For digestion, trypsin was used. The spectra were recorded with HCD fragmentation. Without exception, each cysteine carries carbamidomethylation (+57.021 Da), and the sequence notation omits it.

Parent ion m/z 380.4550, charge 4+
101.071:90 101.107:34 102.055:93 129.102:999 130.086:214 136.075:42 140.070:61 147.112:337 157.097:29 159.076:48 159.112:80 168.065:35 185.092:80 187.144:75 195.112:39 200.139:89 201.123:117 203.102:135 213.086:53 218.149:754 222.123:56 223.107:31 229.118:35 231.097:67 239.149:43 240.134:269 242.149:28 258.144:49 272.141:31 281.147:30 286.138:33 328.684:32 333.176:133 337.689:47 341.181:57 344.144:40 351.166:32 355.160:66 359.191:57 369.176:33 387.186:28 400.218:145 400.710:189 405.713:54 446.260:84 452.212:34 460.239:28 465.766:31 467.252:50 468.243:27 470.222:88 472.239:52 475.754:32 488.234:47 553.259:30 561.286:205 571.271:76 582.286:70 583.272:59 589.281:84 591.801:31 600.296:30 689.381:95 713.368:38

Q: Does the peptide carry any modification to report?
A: No modifications to list.

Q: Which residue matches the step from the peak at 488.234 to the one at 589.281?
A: That is a gap of 101.047, so it matches threonine (T) (residue mass 101.048).

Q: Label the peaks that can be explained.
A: 147.11 y1 +K; 218.15 y2 +A; 333.18 y3 +D; 446.26 y4 +L; 561.29 y5 +D; 281.15 y5++; 689.38 y6 +K; 465.77 y8++ +IQ; 231.10 b2 +TE; 359.19 b3 +K; 488.23 b4 +E; 589.28 b5 +T; 129.10 y1-H2O; 130.09 y1-NH3; 200.14 y2-H2O; 201.12 y2-NH3; 272.14 y5-H2O++; 400.22 y7-H2O++; 400.71 y7-NH3++; 213.09 b2-H2O; 341.18 b3-H2O; 470.22 b4-H2O; 571.27 b5-H2O; 286.14 b5-H2O++; 203.10 a2; 460.24 a4; 229.12 int DL; 240.13 int EK-H2O; 242.15 int IQ; 258.14 int EK; 344.14 int DLD; 369.18 int EKE-H2O; 387.19 int EKE; 472.24 int ETIQ; 101.07 Q immonium; 101.11 K immonium; 102.06 E immonium

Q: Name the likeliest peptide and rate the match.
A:
1. TEKETIQKDLDAK (99%)